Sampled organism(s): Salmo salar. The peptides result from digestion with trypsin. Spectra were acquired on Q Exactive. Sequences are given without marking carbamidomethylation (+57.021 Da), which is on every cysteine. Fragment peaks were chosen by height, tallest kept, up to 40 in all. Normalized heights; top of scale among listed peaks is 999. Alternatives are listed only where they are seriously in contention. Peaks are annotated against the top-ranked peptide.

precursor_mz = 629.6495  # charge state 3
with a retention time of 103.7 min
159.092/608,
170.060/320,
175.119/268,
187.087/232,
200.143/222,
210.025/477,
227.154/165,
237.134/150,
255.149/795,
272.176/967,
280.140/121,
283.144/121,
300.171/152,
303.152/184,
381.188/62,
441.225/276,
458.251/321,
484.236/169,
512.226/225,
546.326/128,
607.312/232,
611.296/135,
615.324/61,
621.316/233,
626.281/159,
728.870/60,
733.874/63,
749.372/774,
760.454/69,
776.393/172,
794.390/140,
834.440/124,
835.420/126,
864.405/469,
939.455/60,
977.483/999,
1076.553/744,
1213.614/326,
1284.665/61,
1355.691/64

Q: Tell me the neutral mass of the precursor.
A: Computed: 1885.927 Da. Method: (m/z − 1.00728) × 3.

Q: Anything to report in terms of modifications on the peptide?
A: No, none to report.

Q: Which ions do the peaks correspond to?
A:
mz,ion
175.119,y1 +R
458.251,y3 +PW
621.316,y4 +Y
749.372,y5 +Q
864.405,y6 +D
977.483,y7 +L
1076.553,y8 +V
1213.614,y9 +H
607.312,y9^2
1355.691,y11 +AA
728.870,y12^2 +T
794.390,y13^2 +M
300.171,b2 +WI
441.225,y3-NH3
272.176,a2
237.134,internal HV
280.140,internal AAH
381.188,internal TAAH
159.092,imm. W

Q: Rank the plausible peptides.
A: WIMTAAHVLDQYPWR - near certain

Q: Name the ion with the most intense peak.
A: m/z 977.483, ion y7, the last 7 residues (LDQYPWR), charge 1+.